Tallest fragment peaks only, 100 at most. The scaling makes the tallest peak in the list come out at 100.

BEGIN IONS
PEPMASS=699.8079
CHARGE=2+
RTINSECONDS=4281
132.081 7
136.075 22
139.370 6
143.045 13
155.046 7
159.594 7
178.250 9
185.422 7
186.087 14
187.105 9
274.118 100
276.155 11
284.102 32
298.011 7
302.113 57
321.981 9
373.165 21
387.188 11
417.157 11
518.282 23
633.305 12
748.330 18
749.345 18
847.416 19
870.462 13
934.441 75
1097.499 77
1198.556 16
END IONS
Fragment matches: 276.155 -> y2+ +EK; 518.282 -> y4+ +IE; 633.305 -> y5+ +D; 748.330 -> y6+ +D; 847.416 -> y7+ +V; 934.441 -> y8+ +S; 1097.499 -> y9+ +Y; 302.113 -> b2+ +DW; 387.188 -> y3-H2O+; 284.102 -> b2-H2O+; 274.118 -> a2+; 136.075 -> imm. Y
Matches:
#1 DWYSVDDIEEK: high
Modifications: none
Chemical formula: C62H87N13O24
Mass error: +1.8 ppm
Intensity explained: 73%
Protein match: Probable DNA-directed RNA polymerase subunit delta (rpoE, P66714)
Location: 80-90
Neutral mass: 1397.601 Da

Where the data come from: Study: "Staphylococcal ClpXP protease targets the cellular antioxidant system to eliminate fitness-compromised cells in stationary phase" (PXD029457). organism=Staphylococcus aureus. 100 µg protein reduced (DTT), alkylated (iodoacetamide), trypsin digested, C18 cleaned; 500 ng on 50 cm PepMap C18 nanoLC, 155 min gradient; Orbitrap Fusion Lumos DDA, HCD, MS1 120k, MS2 30k. The proteins underwent trypsin digestion. Acquisition was done on Orbitrap Fusion Lumos.